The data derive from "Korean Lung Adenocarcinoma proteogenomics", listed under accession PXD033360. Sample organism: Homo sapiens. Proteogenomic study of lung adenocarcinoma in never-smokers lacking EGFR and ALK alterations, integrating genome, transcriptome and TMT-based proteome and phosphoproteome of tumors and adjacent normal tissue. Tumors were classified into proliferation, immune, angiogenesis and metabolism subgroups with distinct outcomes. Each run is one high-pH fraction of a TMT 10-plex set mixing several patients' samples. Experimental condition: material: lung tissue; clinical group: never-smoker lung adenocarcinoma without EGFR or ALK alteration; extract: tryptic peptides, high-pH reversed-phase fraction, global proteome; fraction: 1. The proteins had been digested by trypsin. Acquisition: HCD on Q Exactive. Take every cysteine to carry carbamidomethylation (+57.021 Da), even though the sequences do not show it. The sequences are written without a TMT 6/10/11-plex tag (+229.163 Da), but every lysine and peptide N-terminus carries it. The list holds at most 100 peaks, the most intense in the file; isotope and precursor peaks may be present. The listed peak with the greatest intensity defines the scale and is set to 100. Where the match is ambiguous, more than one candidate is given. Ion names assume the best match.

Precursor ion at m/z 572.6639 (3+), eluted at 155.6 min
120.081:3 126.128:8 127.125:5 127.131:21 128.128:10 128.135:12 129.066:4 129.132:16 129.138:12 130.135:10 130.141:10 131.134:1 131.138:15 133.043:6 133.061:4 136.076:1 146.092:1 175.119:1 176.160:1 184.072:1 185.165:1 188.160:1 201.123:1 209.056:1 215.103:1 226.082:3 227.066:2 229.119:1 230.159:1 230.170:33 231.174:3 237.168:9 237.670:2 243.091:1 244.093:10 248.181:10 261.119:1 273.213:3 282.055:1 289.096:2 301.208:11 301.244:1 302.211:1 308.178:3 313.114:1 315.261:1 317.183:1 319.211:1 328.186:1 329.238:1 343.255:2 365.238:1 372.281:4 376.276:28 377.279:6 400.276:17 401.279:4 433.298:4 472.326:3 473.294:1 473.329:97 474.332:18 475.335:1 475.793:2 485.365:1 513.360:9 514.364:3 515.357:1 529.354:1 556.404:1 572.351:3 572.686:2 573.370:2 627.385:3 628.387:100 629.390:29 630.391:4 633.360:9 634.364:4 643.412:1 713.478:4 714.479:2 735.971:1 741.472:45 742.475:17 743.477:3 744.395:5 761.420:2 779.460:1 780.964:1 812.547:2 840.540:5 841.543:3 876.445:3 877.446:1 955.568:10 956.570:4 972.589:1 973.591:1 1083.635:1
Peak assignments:
m/z 376.276: y1
m/z 473.329: y2
m/z 237.168: y2++
m/z 633.360: y3
m/z 317.183: y3++
m/z 761.420: y4
m/z 876.445: y5
m/z 301.208: b1
m/z 400.276: b2
m/z 513.360: b3
m/z 628.387: b4
m/z 741.472: b5
m/z 840.540: b6
m/z 955.568: b7
m/z 1083.635: b8
m/z 744.395: y4-NH3
m/z 273.213: a1
m/z 372.281: a2
m/z 485.365: a3
m/z 713.478: a5
m/z 812.547: a6
m/z 201.123: int(LD-CO)
m/z 215.103: int(VD)
m/z 229.119: int(LD)
m/z 244.093: int(DQ)
m/z 289.096: int(QC)
m/z 328.186: int(VLD)
m/z 133.043: immonium C(cam)
m/z 230.170: tag ion
m/z 126.128: reporter
m/z 127.125: reporter
m/z 127.131: reporter
m/z 128.128: reporter
m/z 128.135: reporter
m/z 129.132: reporter
m/z 129.138: reporter
m/z 130.135: reporter
m/z 130.141: reporter
m/z 131.134: reporter
m/z 131.138: reporter
m/z 231.174: tag ion M+1
m/z 237.670: y2++ M+1
m/z 302.211: b1 M+1
m/z 377.279: y1 M+1
m/z 401.279: b2 M+1
m/z 474.332: y2 M+1
m/z 475.335: y2 M+2
m/z 514.364: b3 M+1
m/z 629.390: b4 M+1
m/z 630.391: b4 M+2
m/z 634.364: y3 M+1
m/z 714.479: a5 M+1
m/z 742.475: b5 M+1
m/z 743.477: b5 M+2
m/z 841.543: b6 M+1
m/z 877.446: y5 M+1
m/z 956.570: b7 M+1
Best hit: AVLDLVDQCPK (near certain, 99%)
Mods: only the fixed ones
Molecular formula: C70[13C]8H132N16[15N]2O22S
Monoisotopic mass: 1714.9693 Da
Mass error: +0.3 ppm
Matched intensity: 89%
Bonds covered: 10 of 10
From protein: UMP-CMP kinase 2, mitochondrial (CMPK2, Q5EBM0)
Position in protein: 235-245
Species: Homo sapiens
Measured neutral mass: 1714.970 Da